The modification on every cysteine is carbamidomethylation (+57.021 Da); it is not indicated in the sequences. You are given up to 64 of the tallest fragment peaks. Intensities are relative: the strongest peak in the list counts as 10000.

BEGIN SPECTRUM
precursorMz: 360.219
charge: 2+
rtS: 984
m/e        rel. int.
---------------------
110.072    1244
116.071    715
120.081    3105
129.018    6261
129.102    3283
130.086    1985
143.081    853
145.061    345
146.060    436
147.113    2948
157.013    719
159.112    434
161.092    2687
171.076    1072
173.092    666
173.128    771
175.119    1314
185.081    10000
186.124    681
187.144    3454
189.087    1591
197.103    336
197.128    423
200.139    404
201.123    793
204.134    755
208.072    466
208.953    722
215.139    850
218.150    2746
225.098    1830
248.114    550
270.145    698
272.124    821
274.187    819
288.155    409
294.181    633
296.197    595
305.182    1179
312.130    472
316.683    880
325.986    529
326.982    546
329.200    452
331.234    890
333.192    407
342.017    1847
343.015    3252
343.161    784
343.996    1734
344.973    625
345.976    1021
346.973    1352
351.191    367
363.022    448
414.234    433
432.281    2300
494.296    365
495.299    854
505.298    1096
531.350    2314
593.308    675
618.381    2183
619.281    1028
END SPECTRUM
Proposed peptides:
* TSVTIAK | very high, 99%
Formula: C31H58N8O11
Share of listed intensity explained: 30%
Bond coverage: 6 of 6
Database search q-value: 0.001
Protein: non-specific serine/threonine protein kinase (A0A0F7SMH2)
Protein's organism: Phaffia rhodozyma
Peaks accounted for: {"y1-H2O+": 129.102, "y1-NH3+": 130.086, "y1+": 147.113, "a2+": 161.092, "b2-H2O+": 171.076, "b2+": 189.087, "y2-H2O+": 200.139, "y2-NH3+": 201.123, "y2+": 218.150, "b3-H2O+": 270.145, "b3+": 288.155, "y3+": 331.234, "y4+": 432.281, "y5+": 531.350, "y6+": 618.381}

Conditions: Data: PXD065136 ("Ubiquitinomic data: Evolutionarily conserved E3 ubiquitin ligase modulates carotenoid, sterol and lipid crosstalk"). organism=Phaffia rhodozyma. Conditions of this sample: strain: CBS 6938; genotype: wild type; material: cells; time: 12 h culture; extract: K-ε-GG ubiquitin remnant peptide enrichment. Protease for the digest: trypsin. Acquisition: HCD on Q Exactive HF-X.